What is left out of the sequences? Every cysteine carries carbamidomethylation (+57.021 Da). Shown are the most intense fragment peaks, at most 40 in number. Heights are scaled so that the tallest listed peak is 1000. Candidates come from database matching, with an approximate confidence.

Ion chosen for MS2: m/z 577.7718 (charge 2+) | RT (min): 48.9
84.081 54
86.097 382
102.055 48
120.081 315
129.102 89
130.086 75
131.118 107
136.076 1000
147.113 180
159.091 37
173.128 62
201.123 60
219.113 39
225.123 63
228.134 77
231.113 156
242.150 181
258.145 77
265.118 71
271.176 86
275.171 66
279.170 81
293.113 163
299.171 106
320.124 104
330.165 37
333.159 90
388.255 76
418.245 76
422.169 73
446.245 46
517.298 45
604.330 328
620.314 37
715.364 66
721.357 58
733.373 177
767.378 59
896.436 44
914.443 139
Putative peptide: [Gln->pyro-Glu]-QFYESELQK - high
Modifications: cyclisation to pyroglutamate on the N-terminus; Calculated monoisotopic mass: 1153.5292 Da; Mass error: -0.1 ppm; Measured neutral mass: 1153.529 Da; Order taken from the database: Q1-F2
Ions assigned: 147.11 [y1 +K]; 275.17 [y2 +Q]; 388.26 [y3 +L]; 517.30 [y4 +E]; 604.33 [y5 +S]; 733.37 [y6 +E]; 896.44 [y7 +Y]; 422.17 [b3 +[Gln->pyro-Glu]-QFY]; 129.10 [y1-H2O]; 130.09 [y1-NH3]; 258.15 [y2-NH3]; 715.36 [y6-H2O]; 231.11 [a2]; 242.15 [int(LQ)]; 265.12 [int(YE-CO)]; 293.11 [int(YE)]; 330.17 [int(SEL)]; 84.08 [K-NH3 immonium]; 86.10 [L/I immonium]; 102.06 [E immonium]; 120.08 [F immonium]; 136.08 [Y immonium]

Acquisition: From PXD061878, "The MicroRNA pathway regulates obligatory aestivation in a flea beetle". The sample is from Psylliodes chrysocephalus. Sample conditions: material: whole body, adult females (pool of 4). The protein sample was treated with trypsin for digestion. MS/MS on Q Exactive, fragmentation by HCD.